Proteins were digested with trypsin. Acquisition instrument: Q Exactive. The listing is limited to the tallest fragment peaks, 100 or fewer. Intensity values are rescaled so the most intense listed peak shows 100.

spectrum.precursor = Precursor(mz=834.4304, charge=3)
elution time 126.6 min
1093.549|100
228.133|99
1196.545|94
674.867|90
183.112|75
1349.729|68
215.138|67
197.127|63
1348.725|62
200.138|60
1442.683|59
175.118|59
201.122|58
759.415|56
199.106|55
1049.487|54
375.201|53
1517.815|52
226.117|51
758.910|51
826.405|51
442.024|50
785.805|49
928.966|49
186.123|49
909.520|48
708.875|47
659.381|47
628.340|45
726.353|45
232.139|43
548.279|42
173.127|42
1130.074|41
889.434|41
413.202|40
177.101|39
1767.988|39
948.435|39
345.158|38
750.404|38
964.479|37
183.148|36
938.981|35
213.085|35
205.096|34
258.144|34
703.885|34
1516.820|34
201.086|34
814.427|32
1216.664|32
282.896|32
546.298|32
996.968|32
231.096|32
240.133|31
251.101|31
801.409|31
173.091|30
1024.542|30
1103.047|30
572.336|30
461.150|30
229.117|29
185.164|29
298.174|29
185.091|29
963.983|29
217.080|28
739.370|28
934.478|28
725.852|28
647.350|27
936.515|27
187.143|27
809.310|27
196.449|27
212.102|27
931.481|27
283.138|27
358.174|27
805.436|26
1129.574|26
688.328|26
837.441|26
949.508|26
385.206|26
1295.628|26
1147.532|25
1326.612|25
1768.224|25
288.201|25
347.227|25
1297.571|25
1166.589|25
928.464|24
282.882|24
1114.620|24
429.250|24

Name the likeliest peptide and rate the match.
  TPVDTEDVQPAPNIDHLLSNIGR, very likely, 90%

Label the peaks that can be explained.
1093.549 y20-H2O 2+, 674.867 y12 2+, 1349.729 y12 isotope, 1348.725 y12, 175.118 y1, 759.415 y14 2+ isotope, 199.106 b2, 1517.815 y14 isotope, 758.910 y14 2+, 909.520 y8, 659.381 y6, 232.139 y2, 413.202 b4, 750.404 y14-NH3 2+, 1516.820 y14, 814.427 y15-NH3 2+, 546.298 y5, 1024.542 y9, 298.174 b3, 385.206 a4

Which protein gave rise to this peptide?
Rho GTPase activating protein 23 (ARHGAP23, A0A671W241), residues 1304 to 1326.